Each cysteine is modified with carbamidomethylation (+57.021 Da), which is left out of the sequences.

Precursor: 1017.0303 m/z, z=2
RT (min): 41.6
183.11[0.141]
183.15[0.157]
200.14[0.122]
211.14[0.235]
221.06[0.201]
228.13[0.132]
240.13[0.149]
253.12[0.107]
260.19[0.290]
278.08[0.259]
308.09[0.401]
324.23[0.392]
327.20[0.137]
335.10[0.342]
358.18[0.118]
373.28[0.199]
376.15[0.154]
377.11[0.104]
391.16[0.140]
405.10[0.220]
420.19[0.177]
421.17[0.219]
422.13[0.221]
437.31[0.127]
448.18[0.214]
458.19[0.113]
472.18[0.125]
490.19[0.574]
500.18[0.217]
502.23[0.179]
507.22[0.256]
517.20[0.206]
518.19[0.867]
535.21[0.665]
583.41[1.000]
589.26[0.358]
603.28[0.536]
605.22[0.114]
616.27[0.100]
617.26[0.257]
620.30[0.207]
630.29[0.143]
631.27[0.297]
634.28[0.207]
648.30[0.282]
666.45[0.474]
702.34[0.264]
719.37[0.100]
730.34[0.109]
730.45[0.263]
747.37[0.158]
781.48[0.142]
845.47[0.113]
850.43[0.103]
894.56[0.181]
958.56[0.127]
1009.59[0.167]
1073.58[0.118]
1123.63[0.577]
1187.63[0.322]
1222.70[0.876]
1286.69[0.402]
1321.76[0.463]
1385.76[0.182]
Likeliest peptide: LSGM[+31.9898]NLVVNDLDM[+15.9949]PLIIK, probability 0.90
Chemical formula: C88H153N21O29S2
Monoisotopic mass: 2032.0585 Da
Precursor mass error: -6.1 ppm
Intensity explained: 72%
Backbone bonds with an ion: 12 of 17
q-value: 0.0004
From protein: starch synthase (Fjoh_0824, A5FLQ9)
Location: 63-80
Order not shown by the fragments: L1-M4, P14-L15, I17-K18
Fragment matches:
183.11[0.141] b_2-H2O
183.15[0.157] ?
200.14[0.122] ?
211.14[0.235] ?
221.06[0.201] ?
228.13[0.132] ?
240.13[0.149] b_3-H2O
253.12[0.107] ?
260.19[0.290] y_2
278.08[0.259] ?
308.09[0.401] int. SGM[+31.9898]
324.23[0.392] int. PLI
327.20[0.137] int. NLV
335.10[0.342] int. GM[+31.9898]N
358.18[0.118] int. M[+15.9949]PL
373.28[0.199] y_3
376.15[0.154] int. LDM[+15.9949]
377.11[0.104] ?
391.16[0.140] int. M[+31.9898]NL
405.10[0.220] ?
420.19[0.177] ?
421.17[0.219] b_4
422.13[0.221] int. SGM[+31.9898]N
437.31[0.127] int. PLII
448.18[0.214] int. GM[+31.9898]NL
458.19[0.113] int. NDLD
472.18[0.125] ?
490.19[0.574] ?
500.18[0.217] ?
502.23[0.179] ?
507.22[0.256] a_5
517.20[0.206] b_5-H2O
518.19[0.867] b_5-NH3
535.21[0.665] b_5
583.41[1.000] y_5
589.26[0.358] ?
603.28[0.536] ?
605.22[0.114] ?
616.27[0.100] ?
617.26[0.257] ?
620.30[0.207] a_6
630.29[0.143] b_6-H2O
631.27[0.297] b_6-NH3
634.28[0.207] ?
648.30[0.282] b_6
666.45[0.474] y_6-CH4SO
702.34[0.264] ?
719.37[0.100] a_7
730.34[0.109] b_7-NH3
730.45[0.263] y_6
747.37[0.158] b_7
781.48[0.142] y_7-CH4SO
845.47[0.113] y_7
850.43[0.103] ?
894.56[0.181] y_8-CH4SO
958.56[0.127] y_8
1009.59[0.167] y_9-CH4SO
1073.58[0.118] y_9
1123.63[0.577] y_10-CH4SO
1187.63[0.322] y_10
1222.70[0.876] y_11-CH4SO
1286.69[0.402] y_11
1321.76[0.463] y_12-CH4SO
1385.76[0.182] y_12

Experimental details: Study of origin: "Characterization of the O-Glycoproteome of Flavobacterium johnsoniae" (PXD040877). The sample was sourced from Flavobacterium johnsoniae UW101. Recorded for this sample: strain: UW101; material: soluble fraction; extract: SDS-PAGE gel bands, trypsin digest. Protein digestion was performed with trypsin. Data were collected on Orbitrap Fusion Lumos.